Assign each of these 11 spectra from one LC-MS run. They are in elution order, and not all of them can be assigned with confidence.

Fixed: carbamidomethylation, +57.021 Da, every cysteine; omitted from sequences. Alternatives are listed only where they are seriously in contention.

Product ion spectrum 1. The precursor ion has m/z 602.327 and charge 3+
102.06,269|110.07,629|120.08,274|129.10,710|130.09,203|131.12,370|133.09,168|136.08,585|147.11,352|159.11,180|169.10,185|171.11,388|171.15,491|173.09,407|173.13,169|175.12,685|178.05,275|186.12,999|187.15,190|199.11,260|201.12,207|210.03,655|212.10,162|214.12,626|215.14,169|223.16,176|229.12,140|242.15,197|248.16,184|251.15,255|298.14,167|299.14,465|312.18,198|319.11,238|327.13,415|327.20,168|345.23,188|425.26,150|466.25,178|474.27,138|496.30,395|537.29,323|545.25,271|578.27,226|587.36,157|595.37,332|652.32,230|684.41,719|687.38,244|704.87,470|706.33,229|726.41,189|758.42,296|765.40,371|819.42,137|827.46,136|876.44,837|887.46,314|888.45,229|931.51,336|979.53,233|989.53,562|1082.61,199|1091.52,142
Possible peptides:
#1 VVPTPNN(deam)GSTELVALHR | 70%
#2 VVPTPN(deam)NGSTELVALHR | 15%
Fragment ions, taking the likeliest candidate:
102.06,269 [immonium E]|110.07,629 [immonium H]|120.08,274 [unassigned]|129.10,710 [unassigned]|130.09,203 [unassigned]|131.12,370 [unassigned]|133.09,168 [unassigned]|136.08,585 [unassigned]|147.11,352 [unassigned]|159.11,180 [unassigned]|169.10,185 [unassigned]|171.11,388 [unassigned]|171.15,491 [a2]|173.09,407 [unassigned]|173.13,169 [unassigned]|175.12,685 [y1]|178.05,275 [unassigned]|186.12,999 [unassigned]|187.15,190 [unassigned]|199.11,260 [unassigned]|201.12,207 [unassigned]|210.03,655 [unassigned]|212.10,162 [unassigned]|214.12,626 [unassigned]|215.14,169 [unassigned]|223.16,176 [unassigned]|229.12,140 [unassigned]|242.15,197 [unassigned]|248.16,184 [unassigned]|251.15,255 [unassigned]|298.14,167 [unassigned]|299.14,465 [unassigned]|312.18,198 [y2]|319.11,238 [unassigned]|327.13,415 [unassigned]|327.20,168 [unassigned]|345.23,188 [unassigned]|425.26,150 [y3]|466.25,178 [unassigned]|474.27,138 [unassigned]|496.30,395 [y4]|537.29,323 [unassigned]|545.25,271 [unassigned]|578.27,226 [unassigned]|587.36,157 [unassigned]|595.37,332 [y5]|652.32,230 [unassigned]|684.41,719 [unassigned]|687.38,244 [unassigned]|704.87,470 [y13^2]|706.33,229 [b7-NH3]|726.41,189 [unassigned]|758.42,296 [unassigned]|765.40,371 [unassigned]|819.42,137 [unassigned]|827.46,136 [unassigned]|876.44,837 [unassigned]|887.46,314 [unassigned]|888.45,229 [unassigned]|931.51,336 [unassigned]|979.53,233 [unassigned]|989.53,562 [unassigned]|1082.61,199 [y10]|1091.52,142 [unassigned]

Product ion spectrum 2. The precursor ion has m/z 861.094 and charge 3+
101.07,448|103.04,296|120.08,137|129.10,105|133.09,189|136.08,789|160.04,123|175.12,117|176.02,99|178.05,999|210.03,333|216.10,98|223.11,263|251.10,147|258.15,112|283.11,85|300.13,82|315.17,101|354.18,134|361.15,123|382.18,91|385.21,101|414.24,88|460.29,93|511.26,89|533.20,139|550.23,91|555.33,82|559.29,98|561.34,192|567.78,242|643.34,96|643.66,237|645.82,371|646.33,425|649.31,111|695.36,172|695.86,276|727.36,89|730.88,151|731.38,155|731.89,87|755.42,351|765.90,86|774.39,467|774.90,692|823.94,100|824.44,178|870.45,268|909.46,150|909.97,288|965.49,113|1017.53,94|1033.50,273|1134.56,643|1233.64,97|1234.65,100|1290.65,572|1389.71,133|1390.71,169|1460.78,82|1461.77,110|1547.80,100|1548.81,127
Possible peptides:
#1 KTSSSSRPLPEVRGPQCEGHESR | 30%
#2 GQVDLVDTMAFLVIPNSTRDDSGK with an M+3 precursor | 10%
Fragment ions, taking the likeliest candidate:
101.07,448 [immonium Q]|103.04,296 [unassigned]|120.08,137 [unassigned]|129.10,105 [unassigned]|133.09,189 [unassigned]|136.08,789 [unassigned]|160.04,123 [unassigned]|175.12,117 [y1]|176.02,99 [unassigned]|178.05,999 [unassigned]|210.03,333 [unassigned]|216.10,98 [unassigned]|223.11,263 [unassigned]|251.10,147 [unassigned]|258.15,112 [unassigned]|283.11,85 [unassigned]|300.13,82 [unassigned]|315.17,101 [unassigned]|354.18,134 [unassigned]|361.15,123 [unassigned]|382.18,91 [unassigned]|385.21,101 [unassigned]|414.24,88 [unassigned]|460.29,93 [unassigned]|511.26,89 [unassigned]|533.20,139 [unassigned]|550.23,91 [y9^2]|555.33,82 [unassigned]|559.29,98 [unassigned]|561.34,192 [unassigned]|567.78,242 [unassigned]|643.34,96 [unassigned]|643.66,237 [unassigned]|645.82,371 [unassigned]|646.33,425 [unassigned]|649.31,111 [unassigned]|695.36,172 [unassigned]|695.86,276 [unassigned]|727.36,89 [unassigned]|730.88,151 [unassigned]|731.38,155 [unassigned]|731.89,87 [unassigned]|755.42,351 [unassigned]|765.90,86 [unassigned]|774.39,467 [unassigned]|774.90,692 [unassigned]|823.94,100 [unassigned]|824.44,178 [unassigned]|870.45,268 [unassigned]|909.46,150 [unassigned]|909.97,288 [unassigned]|965.49,113 [unassigned]|1017.53,94 [unassigned]|1033.50,273 [unassigned]|1134.56,643 [unassigned]|1233.64,97 [unassigned]|1234.65,100 [unassigned]|1290.65,572 [unassigned]|1389.71,133 [unassigned]|1390.71,169 [unassigned]|1460.78,82 [unassigned]|1461.77,110 [unassigned]|1547.80,100 [unassigned]|1548.81,127 [unassigned]

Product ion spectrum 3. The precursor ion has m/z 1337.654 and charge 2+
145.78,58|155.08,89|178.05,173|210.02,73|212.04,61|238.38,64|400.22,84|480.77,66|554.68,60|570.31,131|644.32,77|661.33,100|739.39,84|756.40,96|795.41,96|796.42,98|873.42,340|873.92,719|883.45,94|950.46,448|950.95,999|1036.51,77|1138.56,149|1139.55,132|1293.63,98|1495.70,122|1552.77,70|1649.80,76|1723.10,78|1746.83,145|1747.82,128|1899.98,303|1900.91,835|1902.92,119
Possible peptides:
#1 GFTGLQGLPGPPGPSGDQ(deam)GASGPAGPSGPR | 40%
Fragment ions:
145.78,58 [unassigned]|155.08,89 [PG internal]|178.05,173 [unassigned]|210.02,73 [unassigned]|212.04,61 [unassigned]|238.38,64 [unassigned]|400.22,84 [unassigned]|480.77,66 [unassigned]|554.68,60 [unassigned]|570.31,131 [y6]|644.32,77 [b7-NH3]|661.33,100 [b7]|739.39,84 [unassigned]|756.40,96 [b8-H2O]|795.41,96 [y9]|796.42,98 [unassigned]|873.42,340 [unassigned]|873.92,719 [y20^2]|883.45,94 [unassigned]|950.46,448 [unassigned]|950.95,999 [y22^2]|1036.51,77 [unassigned]|1138.56,149 [unassigned]|1139.55,132 [y13]|1293.63,98 [unassigned]|1495.70,122 [y17]|1552.77,70 [unassigned]|1649.80,76 [y19]|1723.10,78 [unassigned]|1746.83,145 [y20]|1747.82,128 [unassigned]|1899.98,303 [unassigned]|1900.91,835 [y22]|1902.92,119 [unassigned]

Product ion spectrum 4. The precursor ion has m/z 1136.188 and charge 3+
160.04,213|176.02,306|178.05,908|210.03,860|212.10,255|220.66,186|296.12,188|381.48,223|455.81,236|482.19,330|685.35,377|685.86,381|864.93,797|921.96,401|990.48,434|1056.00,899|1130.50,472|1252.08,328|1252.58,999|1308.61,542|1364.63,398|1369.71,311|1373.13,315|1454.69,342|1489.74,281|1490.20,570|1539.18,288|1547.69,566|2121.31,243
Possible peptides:
#1 NPTDAYQ(deam)LNYDMHNPFDICAASYRPIYR | 80%
#2 NPTDAYQLN(deam)YDMHNPFDICAASYRPIYR | 5%
Fragment ions, taking the likeliest candidate:
160.04,213 [unassigned]|176.02,306 [unassigned]|178.05,908 [unassigned]|210.03,860 [unassigned]|212.10,255 [b2]|220.66,186 [unassigned]|296.12,188 [b3-NH3]|381.48,223 [unassigned]|455.81,236 [unassigned]|482.19,330 [b5-NH3]|685.35,377 [y11^2]|685.86,381 [y11^2+i]|864.93,797 [y14^2]|921.96,401 [y15^2]|990.48,434 [y16^2]|1056.00,899 [y17^2]|1130.50,472 [parent-NH3^3]|1252.08,328 [y20^2]|1252.58,999 [unassigned]|1308.61,542 [y21^2]|1364.63,398 [y22-NH3^2]|1369.71,311 [y11]|1373.13,315 [y22^2]|1454.69,342 [y23^2]|1489.74,281 [unassigned]|1490.20,570 [y24^2]|1539.18,288 [y25-NH3^2]|1547.69,566 [y25^2]|2121.31,243 [unassigned]

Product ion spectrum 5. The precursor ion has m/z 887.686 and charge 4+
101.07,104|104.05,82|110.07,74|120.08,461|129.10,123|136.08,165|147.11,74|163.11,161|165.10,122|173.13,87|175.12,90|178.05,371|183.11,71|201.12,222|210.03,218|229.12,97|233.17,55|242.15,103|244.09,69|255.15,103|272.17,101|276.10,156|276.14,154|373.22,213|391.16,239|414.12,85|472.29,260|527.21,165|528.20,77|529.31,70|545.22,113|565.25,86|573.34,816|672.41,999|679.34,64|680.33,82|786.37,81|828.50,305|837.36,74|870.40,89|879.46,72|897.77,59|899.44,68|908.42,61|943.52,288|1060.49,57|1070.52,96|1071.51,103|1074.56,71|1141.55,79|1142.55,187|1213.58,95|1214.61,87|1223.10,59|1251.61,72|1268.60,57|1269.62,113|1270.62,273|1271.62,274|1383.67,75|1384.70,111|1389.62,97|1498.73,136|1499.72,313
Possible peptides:
#1 LDDNSIQLFGPGIQPHHCDLTN(deam)MDGVVTVTPR | 65%
#2 LDDNSIQLFGPGIQPHHCDLTNMDGVVTVTPR with an M+1 precursor | 15%
Fragment ions, taking the likeliest candidate:
101.07,104 [immonium Q]|104.05,82 [immonium M]|110.07,74 [immonium H]|120.08,461 [immonium F]|129.10,123 [unassigned]|136.08,165 [unassigned]|147.11,74 [unassigned]|163.11,161 [unassigned]|165.10,122 [unassigned]|173.13,87 [unassigned]|175.12,90 [y1]|178.05,371 [unassigned]|183.11,71 [unassigned]|201.12,222 [a2]|210.03,218 [unassigned]|229.12,97 [b2]|233.17,55 [unassigned]|242.15,103 [IQ internal]|244.09,69 [unassigned]|255.15,103 [y2-NH3]|272.17,101 [y2]|276.10,156 [unassigned]|276.14,154 [unassigned]|373.22,213 [y3]|391.16,239 [unassigned]|414.12,85 [unassigned]|472.29,260 [y4]|527.21,165 [b5-H2O]|528.20,77 [b5-NH3]|529.31,70 [unassigned]|545.22,113 [b5]|565.25,86 [unassigned]|573.34,816 [y5]|672.41,999 [y6]|679.34,64 [unassigned]|680.33,82 [unassigned]|786.37,81 [b7]|828.50,305 [y8]|837.36,74 [unassigned]|870.40,89 [unassigned]|879.46,72 [unassigned]|897.77,59 [unassigned]|899.44,68 [b8]|908.42,61 [y16^2]|943.52,288 [y9]|1060.49,57 [unassigned]|1070.52,96 [unassigned]|1071.51,103 [unassigned]|1074.56,71 [y10]|1141.55,79 [unassigned]|1142.55,187 [unassigned]|1213.58,95 [unassigned]|1214.61,87 [unassigned]|1223.10,59 [y22^2]|1251.61,72 [y23^2]|1268.60,57 [unassigned]|1269.62,113 [unassigned]|1270.62,273 [unassigned]|1271.62,274 [unassigned]|1383.67,75 [unassigned]|1384.70,111 [unassigned]|1389.62,97 [unassigned]|1498.73,136 [b14]|1499.72,313 [unassigned]

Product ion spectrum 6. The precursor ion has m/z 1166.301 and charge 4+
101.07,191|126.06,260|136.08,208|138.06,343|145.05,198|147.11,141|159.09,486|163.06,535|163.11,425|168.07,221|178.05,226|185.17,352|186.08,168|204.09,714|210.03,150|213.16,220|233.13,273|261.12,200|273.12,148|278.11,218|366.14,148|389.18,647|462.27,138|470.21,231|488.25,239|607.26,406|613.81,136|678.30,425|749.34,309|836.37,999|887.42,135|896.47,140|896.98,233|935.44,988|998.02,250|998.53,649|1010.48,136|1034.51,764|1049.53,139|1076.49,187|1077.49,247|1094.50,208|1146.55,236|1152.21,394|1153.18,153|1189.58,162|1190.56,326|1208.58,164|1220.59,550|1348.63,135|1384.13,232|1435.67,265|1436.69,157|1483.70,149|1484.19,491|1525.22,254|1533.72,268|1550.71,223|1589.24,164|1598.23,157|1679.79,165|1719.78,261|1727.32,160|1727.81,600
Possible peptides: no peptide assigned

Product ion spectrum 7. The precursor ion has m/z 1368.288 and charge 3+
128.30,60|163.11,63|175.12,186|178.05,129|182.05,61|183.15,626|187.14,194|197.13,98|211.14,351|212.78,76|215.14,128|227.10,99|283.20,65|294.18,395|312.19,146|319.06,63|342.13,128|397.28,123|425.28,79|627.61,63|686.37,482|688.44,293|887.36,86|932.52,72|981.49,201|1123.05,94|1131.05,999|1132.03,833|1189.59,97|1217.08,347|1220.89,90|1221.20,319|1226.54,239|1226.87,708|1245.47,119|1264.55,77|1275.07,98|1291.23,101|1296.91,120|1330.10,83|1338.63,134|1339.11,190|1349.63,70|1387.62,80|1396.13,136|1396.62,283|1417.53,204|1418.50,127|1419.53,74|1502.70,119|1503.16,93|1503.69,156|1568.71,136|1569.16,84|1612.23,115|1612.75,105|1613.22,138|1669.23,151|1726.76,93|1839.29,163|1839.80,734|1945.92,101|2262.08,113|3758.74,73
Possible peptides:
#1 LTPLPEDNSMN(deam)VDQDGDPSDRMEVQEQEEDISSLIR | 45%
#2 LTPLPEDNSMNVDQ(deam)DGDPSDRMEVQEQEEDISSLIR | 35%
Fragment ions, taking the likeliest candidate:
128.30,60 [unassigned]|163.11,63 [unassigned]|175.12,186 [y1]|178.05,129 [unassigned]|182.05,61 [unassigned]|183.15,626 [PL-CO internal]|187.14,194 [a2]|197.13,98 [b2-H2O]|211.14,351 [PL internal]|212.78,76 [unassigned]|215.14,128 [b2]|227.10,99 [PE internal]|283.20,65 [unassigned]|294.18,395 [b3-H2O]|312.19,146 [b3]|319.06,63 [unassigned]|342.13,128 [PED internal]|397.28,123 [a4]|425.28,79 [b4]|627.61,63 [unassigned]|686.37,482 [unassigned]|688.44,293 [y6]|887.36,86 [unassigned]|932.52,72 [y8]|981.49,201 [y16^2]|1123.05,94 [unassigned]|1131.05,999 [y19^2]|1132.03,833 [unassigned]|1189.59,97 [y10]|1217.08,347 [y21^2]|1220.89,90 [unassigned]|1221.20,319 [unassigned]|1226.54,239 [unassigned]|1226.87,708 [unassigned]|1245.47,119 [unassigned]|1264.55,77 [unassigned]|1275.07,98 [unassigned]|1291.23,101 [unassigned]|1296.91,120 [y34^3]|1330.10,83 [y23-NH3^2]|1338.63,134 [y23^2]|1339.11,190 [unassigned]|1349.63,70 [unassigned]|1387.62,80 [y24-NH3^2]|1396.13,136 [y24^2]|1396.62,283 [y24^2+i]|1417.53,204 [unassigned]|1418.50,127 [unassigned]|1419.53,74 [unassigned]|1502.70,119 [unassigned]|1503.16,93 [y26^2]|1503.69,156 [unassigned]|1568.71,136 [y27^2]|1569.16,84 [unassigned]|1612.23,115 [y28^2]|1612.75,105 [unassigned]|1613.22,138 [unassigned]|1669.23,151 [y29^2]|1726.76,93 [y30^2]|1839.29,163 [unassigned]|1839.80,734 [y32^2]|1945.92,101 [unassigned]|2262.08,113 [unassigned]|3758.74,73 [unassigned]

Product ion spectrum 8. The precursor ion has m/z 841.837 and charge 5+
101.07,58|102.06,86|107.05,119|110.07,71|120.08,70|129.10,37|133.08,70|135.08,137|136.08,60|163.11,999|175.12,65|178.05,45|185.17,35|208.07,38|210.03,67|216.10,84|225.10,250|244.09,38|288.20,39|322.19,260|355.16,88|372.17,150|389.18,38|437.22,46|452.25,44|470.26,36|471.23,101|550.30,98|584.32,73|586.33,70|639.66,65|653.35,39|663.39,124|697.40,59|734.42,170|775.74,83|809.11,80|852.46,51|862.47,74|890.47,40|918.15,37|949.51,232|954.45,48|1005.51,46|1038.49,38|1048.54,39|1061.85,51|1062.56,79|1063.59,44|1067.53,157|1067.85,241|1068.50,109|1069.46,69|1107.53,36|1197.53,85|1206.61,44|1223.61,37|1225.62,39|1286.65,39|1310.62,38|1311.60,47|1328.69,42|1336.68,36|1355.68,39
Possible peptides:
#1 SHFVLIAGEPLREPVIQHGPFVMN(deam)TNEEISQAILDFR | 15%
#2 SHFVLIAGEPLREPVIQHGPFVMNTN(deam)EEISQAILDFR | 15%
#3 SHFVLIAGEPLREPVIQHGPFVMNTNEEISQAILDFR with an M+1 precursor | 5%
Fragment ions, taking the likeliest candidate:
101.07,58 [immonium Q]|102.06,86 [immonium E]|107.05,119 [unassigned]|110.07,71 [immonium H]|120.08,70 [immonium F]|129.10,37 [unassigned]|133.08,70 [unassigned]|135.08,137 [unassigned]|136.08,60 [unassigned]|163.11,999 [unassigned]|175.12,65 [y1]|178.05,45 [unassigned]|185.17,35 [unassigned]|208.07,38 [unassigned]|210.03,67 [unassigned]|216.10,84 [unassigned]|225.10,250 [b2]|244.09,38 [unassigned]|288.20,39 [unassigned]|322.19,260 [y2]|355.16,88 [AGEP internal]|372.17,150 [b3]|389.18,38 [unassigned]|437.22,46 [y3]|452.25,44 [unassigned]|470.26,36 [unassigned]|471.23,101 [b4]|550.30,98 [y4]|584.32,73 [b5]|586.33,70 [unassigned]|639.66,65 [unassigned]|653.35,39 [unassigned]|663.39,124 [y5]|697.40,59 [b6]|734.42,170 [y6]|775.74,83 [unassigned]|809.11,80 [unassigned]|852.46,51 [b23^3]|862.47,74 [y7]|890.47,40 [unassigned]|918.15,37 [unassigned]|949.51,232 [y8]|954.45,48 [unassigned]|1005.51,46 [b27^3]|1038.49,38 [unassigned]|1048.54,39 [b28^3]|1061.85,51 [unassigned]|1062.56,79 [unassigned]|1063.59,44 [unassigned]|1067.53,157 [unassigned]|1067.85,241 [unassigned]|1068.50,109 [unassigned]|1069.46,69 [unassigned]|1107.53,36 [unassigned]|1197.53,85 [unassigned]|1206.61,44 [unassigned]|1223.61,37 [unassigned]|1225.62,39 [unassigned]|1286.65,39 [unassigned]|1310.62,38 [unassigned]|1311.60,47 [unassigned]|1328.69,42 [unassigned]|1336.68,36 [unassigned]|1355.68,39 [unassigned]

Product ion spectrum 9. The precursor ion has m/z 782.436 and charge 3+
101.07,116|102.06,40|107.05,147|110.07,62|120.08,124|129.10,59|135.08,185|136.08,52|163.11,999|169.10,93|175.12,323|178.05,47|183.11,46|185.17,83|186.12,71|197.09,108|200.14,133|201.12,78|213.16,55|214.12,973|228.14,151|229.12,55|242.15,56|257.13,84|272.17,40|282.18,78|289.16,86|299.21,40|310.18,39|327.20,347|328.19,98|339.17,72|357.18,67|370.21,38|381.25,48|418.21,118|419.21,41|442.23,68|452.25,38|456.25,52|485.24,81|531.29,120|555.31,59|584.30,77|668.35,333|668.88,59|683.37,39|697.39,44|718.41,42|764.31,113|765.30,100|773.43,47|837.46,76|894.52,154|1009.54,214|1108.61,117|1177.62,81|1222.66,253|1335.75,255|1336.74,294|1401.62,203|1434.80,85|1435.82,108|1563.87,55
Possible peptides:
#1 VNIVDLQQ(deam)VINVDLIHIENR | 40%
#2 VNIVDLQQVINVDLIHIENR with an M+1 precursor | 35%
#3 VNIVDLQ(deam)QVINVDLIHIENR | 10%
Fragment ions, taking the likeliest candidate:
101.07,116 [immonium Q]|102.06,40 [immonium E]|107.05,147 [unassigned]|110.07,62 [immonium H]|120.08,124 [unassigned]|129.10,59 [unassigned]|135.08,185 [unassigned]|136.08,52 [unassigned]|163.11,999 [unassigned]|169.10,93 [unassigned]|175.12,323 [y1]|178.05,47 [unassigned]|183.11,46 [unassigned]|185.17,83 [IV-CO internal]|186.12,71 [a2]|197.09,108 [b2-NH3]|200.14,133 [NI-CO internal]|201.12,78 [DL-CO internal]|213.16,55 [IV internal]|214.12,973 [b2]|228.14,151 [NI internal]|229.12,55 [DL internal]|242.15,56 [LQ internal]|257.13,84 [unassigned]|272.17,40 [unassigned]|282.18,78 [unassigned]|289.16,86 [y2]|299.21,40 [a3]|310.18,39 [b3-NH3]|327.20,347 [b3]|328.19,98 [IVD internal]|339.17,72 [unassigned]|357.18,67 [DLQ internal]|370.21,38 [unassigned]|381.25,48 [unassigned]|418.21,118 [y3]|419.21,41 [unassigned]|442.23,68 [NIVD internal]|452.25,38 [unassigned]|456.25,52 [VDLQ internal]|485.24,81 [unassigned]|531.29,120 [y4]|555.31,59 [unassigned]|584.30,77 [unassigned]|668.35,333 [y5]|668.88,59 [unassigned]|683.37,39 [unassigned]|697.39,44 [unassigned]|718.41,42 [unassigned]|764.31,113 [unassigned]|765.30,100 [unassigned]|773.43,47 [y13-H2O^2]|837.46,76 [y14-H2O^2]|894.52,154 [y7]|1009.54,214 [y8]|1108.61,117 [y9]|1177.62,81 [unassigned]|1222.66,253 [y10]|1335.75,255 [y11]|1336.74,294 [b12]|1401.62,203 [unassigned]|1434.80,85 [y12]|1435.82,108 [unassigned]|1563.87,55 [y13]

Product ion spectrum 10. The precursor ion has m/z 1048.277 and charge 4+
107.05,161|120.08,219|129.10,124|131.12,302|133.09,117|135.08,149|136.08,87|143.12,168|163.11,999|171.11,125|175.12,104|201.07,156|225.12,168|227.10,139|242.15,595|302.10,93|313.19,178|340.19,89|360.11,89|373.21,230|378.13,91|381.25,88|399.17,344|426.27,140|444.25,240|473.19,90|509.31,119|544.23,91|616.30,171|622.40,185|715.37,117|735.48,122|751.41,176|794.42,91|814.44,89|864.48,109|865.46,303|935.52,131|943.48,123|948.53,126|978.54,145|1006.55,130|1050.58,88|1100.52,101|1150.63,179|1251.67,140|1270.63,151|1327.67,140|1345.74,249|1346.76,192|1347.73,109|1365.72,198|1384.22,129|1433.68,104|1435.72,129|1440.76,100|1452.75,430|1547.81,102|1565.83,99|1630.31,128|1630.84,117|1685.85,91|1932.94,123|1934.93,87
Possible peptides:
#1 LQADDFLQDYTLLIN(deam)ILHSEDLGKDVEFEVVGDAPEK | 70%
#2 LQADDFLQDYTLLINILHSEDLGKDVEFEVVGDAPEK with an M+1 precursor | 10%
Fragment ions, taking the likeliest candidate:
107.05,161 [unassigned]|120.08,219 [immonium F]|129.10,124 [y1-H2O]|131.12,302 [unassigned]|133.09,117 [unassigned]|135.08,149 [unassigned]|136.08,87 [immonium Y]|143.12,168 [unassigned]|163.11,999 [unassigned]|171.11,125 [unassigned]|175.12,104 [unassigned]|201.07,156 [unassigned]|225.12,168 [b2-NH3]|227.10,139 [unassigned]|242.15,595 [b2]|302.10,93 [ADD internal]|313.19,178 [b3]|340.19,89 [unassigned]|360.11,89 [unassigned]|373.21,230 [y3]|378.13,91 [DDF internal]|381.25,88 [unassigned]|399.17,344 [unassigned]|426.27,140 [unassigned]|444.25,240 [y4]|473.19,90 [unassigned]|509.31,119 [unassigned]|544.23,91 [unassigned]|616.30,171 [y6]|622.40,185 [unassigned]|715.37,117 [y7]|735.48,122 [unassigned]|751.41,176 [unassigned]|794.42,91 [unassigned]|814.44,89 [y8]|864.48,109 [unassigned]|865.46,303 [unassigned]|935.52,131 [unassigned]|943.48,123 [y9]|948.53,126 [unassigned]|978.54,145 [unassigned]|1006.55,130 [unassigned]|1050.58,88 [unassigned]|1100.52,101 [y20^2]|1150.63,179 [unassigned]|1251.67,140 [unassigned]|1270.63,151 [unassigned]|1327.67,140 [y24^2]|1345.74,249 [unassigned]|1346.76,192 [unassigned]|1347.73,109 [unassigned]|1365.72,198 [unassigned]|1384.22,129 [y25^2]|1433.68,104 [y13]|1435.72,129 [unassigned]|1440.76,100 [y26^2]|1452.75,430 [unassigned]|1547.81,102 [unassigned]|1565.83,99 [unassigned]|1630.31,128 [y29^2]|1630.84,117 [unassigned]|1685.85,91 [y30-NH3^2]|1932.94,123 [unassigned]|1934.93,87 [unassigned]

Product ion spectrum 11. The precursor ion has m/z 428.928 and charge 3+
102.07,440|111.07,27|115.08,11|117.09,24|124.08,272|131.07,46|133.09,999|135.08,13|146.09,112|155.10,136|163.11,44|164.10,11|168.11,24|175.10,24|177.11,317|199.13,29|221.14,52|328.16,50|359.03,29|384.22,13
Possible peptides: unassigned

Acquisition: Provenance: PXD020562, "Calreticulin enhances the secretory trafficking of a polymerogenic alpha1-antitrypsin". Taxon: Homo sapiens. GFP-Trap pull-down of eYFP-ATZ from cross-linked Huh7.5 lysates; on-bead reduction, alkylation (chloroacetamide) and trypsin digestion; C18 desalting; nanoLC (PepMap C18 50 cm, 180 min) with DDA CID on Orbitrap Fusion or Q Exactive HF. Experimental condition: strain: Huh7.5; material: hepatoma cells; treatment: transfected with eYFP-ATZ; extract: GFP-Trap pull-down of eYFP-ATZ. Protein cleavage by trypsin. Spectra were acquired by HCD fragmentation.